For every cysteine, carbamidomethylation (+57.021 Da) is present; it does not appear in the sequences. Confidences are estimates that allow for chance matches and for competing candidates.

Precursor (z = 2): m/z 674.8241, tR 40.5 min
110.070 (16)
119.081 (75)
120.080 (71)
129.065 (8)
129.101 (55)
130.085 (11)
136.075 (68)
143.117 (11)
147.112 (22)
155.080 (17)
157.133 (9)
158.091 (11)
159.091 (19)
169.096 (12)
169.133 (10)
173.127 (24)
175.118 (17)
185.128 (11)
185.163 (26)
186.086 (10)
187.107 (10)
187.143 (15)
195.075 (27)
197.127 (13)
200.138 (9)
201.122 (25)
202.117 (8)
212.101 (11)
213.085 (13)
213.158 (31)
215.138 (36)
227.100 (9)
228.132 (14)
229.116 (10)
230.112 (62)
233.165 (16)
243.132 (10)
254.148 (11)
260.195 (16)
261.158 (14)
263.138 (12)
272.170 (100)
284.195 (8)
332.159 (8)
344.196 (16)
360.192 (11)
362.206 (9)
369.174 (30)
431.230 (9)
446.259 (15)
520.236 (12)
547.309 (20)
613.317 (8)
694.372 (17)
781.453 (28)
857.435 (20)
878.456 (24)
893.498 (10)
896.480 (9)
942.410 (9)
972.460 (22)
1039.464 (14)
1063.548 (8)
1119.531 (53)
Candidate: TQFDYFTGELK 99%
PTMs: none
Monoisotopic mass: 1347.6347 Da
Precursor error: -0.8 ppm
Bonds covered: 8 of 10
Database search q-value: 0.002
Measured neutral mass: 1347.634 Da
What each peak is: y1 at 147.112, y2 at 260.195, y4 at 446.259, y5 at 547.309, y6 at 694.372, y7 at 857.435, y8 at 972.460, y9 at 1119.531, b2 at 230.112, y1-H2O at 129.101, y1-NH3 at 130.085, b2-H2O at 212.101, b2-NH3 at 213.085, a2 at 202.117, immonium F at 120.080, immonium Y at 136.075

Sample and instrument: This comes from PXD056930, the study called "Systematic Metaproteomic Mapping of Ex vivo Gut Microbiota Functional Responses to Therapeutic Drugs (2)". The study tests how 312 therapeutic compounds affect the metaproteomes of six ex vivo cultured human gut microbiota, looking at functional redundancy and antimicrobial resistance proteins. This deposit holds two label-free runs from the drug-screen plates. The sample: organism: human gut metagenome; material: feces (ex vivo cultured gut microbiota). Proteolysis: trypsin. Instrument and fragmentation method: Orbitrap Exploris 480, HCD.